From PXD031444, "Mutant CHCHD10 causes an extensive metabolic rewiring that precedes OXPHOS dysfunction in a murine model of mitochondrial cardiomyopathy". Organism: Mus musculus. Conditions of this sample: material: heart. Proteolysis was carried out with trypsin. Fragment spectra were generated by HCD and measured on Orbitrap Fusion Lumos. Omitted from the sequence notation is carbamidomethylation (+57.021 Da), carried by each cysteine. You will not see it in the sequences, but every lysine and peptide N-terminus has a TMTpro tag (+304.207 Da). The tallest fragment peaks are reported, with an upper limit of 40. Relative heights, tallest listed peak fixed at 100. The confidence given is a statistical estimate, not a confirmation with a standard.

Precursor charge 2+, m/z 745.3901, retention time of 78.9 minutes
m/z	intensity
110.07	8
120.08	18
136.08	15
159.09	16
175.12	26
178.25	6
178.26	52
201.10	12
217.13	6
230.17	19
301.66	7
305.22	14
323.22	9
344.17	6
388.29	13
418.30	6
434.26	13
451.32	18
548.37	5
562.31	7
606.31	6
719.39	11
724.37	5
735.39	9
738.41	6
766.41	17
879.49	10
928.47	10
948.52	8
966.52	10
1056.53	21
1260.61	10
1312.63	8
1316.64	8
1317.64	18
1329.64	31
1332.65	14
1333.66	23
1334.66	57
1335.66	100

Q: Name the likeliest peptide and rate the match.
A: {"EQGFLSYWR": 0.99}

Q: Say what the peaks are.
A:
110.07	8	?
120.08	18	imm F
136.08	15	imm Y
159.09	16	imm W
175.12	26	y1
178.25	6	?
178.26	52	?
201.10	12	?
217.13	6	?
230.17	19	?
301.66	7	?
305.22	14	cleaved tag
323.22	9	?
344.17	6	y2-NH3
388.29	13	?
418.30	6	?
434.26	13	b1
451.32	18	?
548.37	5	?
562.31	7	b2
606.31	6	?
719.39	11	?
724.37	5	y5
735.39	9	?
738.41	6	a4
766.41	17	b4
879.49	10	b5
928.47	10	y7
948.52	8	b6-H2O
966.52	10	b6
1056.53	21	y8
1260.61	10	?
1312.63	8	?
1316.64	8	?
1317.64	18	?
1329.64	31	?
1332.65	14	?
1333.66	23	?
1334.66	57	?
1335.66	100	?